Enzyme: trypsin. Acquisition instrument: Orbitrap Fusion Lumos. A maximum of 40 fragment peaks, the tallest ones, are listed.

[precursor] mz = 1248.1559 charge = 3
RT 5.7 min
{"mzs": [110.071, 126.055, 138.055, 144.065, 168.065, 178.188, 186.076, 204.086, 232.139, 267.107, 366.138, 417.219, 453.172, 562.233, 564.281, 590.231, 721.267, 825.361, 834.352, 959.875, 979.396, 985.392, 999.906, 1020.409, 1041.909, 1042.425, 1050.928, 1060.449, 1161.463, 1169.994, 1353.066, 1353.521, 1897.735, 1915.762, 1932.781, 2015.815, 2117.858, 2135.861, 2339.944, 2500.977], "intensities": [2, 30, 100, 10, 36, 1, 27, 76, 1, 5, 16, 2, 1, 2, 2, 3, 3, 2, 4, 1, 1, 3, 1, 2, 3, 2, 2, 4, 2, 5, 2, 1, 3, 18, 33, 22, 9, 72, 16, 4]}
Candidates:
1. HEEGHMLNC[Carbamidomethyl]TC[Carbamidomethyl]FGQGR carrying about 1810 Da of N-glycan of unsettled composition [0.90]
Peak identities: imm. H (110.071), HexNAc fragment oxonium (138.055), HexNAc fragment oxonium (144.065), HexNAc-2H2O oxonium (168.065), HexNAc-H2O oxonium (186.076), HexNAc oxonium (204.086), y2 (232.139), b2 (267.107), HexHexNAc oxonium (366.138), y4 (417.219), b4 (453.172), a5 (562.233), y5 (564.281), b5 (590.231), b6 (721.267), y7 (825.361), b7 (834.352), y8 (985.392), Y0 (1932.781), Y1 (2135.861), Y3 (2500.977)